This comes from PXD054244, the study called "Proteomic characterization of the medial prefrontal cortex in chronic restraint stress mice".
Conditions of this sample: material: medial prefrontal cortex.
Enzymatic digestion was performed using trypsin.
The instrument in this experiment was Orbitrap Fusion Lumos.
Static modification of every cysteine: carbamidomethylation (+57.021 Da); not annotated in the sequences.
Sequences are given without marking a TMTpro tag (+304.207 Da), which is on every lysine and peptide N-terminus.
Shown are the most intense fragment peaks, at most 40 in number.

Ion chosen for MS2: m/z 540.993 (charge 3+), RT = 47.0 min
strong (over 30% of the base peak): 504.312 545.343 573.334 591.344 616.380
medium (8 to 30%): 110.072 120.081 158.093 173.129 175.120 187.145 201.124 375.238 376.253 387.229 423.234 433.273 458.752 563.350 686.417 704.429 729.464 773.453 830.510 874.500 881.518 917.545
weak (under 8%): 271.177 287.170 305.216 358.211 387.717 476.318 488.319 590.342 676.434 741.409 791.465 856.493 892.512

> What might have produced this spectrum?
AGASISTLAGLSLR
Confidence: confident

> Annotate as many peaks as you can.
158.093 y1-17
173.129 internal-SI-28
175.120 y1
201.124 internal-SI
271.177 y2-17
305.216 intact tag
358.211 y3-17
375.238 y3
376.253 b1
433.273 b2
476.318 a3
488.319 y4
504.312 b3
545.343 y5
563.350 a4
573.334 b4-18
591.344 b4
616.380 y6
676.434 a5
686.417 b5-18
704.429 b5
729.464 y7
773.453 b6-18
791.465 b6
830.510 y8
874.500 b7-18
892.512 b7
917.545 y9

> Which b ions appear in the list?
b1, b2, b3, b4, b5, b6 and b7.

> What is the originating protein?
Dynactin subunit 4 (Dctn4, Q8CBY8), residues 200 to 213.

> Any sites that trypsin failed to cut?
Count: 0.

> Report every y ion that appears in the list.
y1, y3, y4, y5, y6, y7, y8 and y9.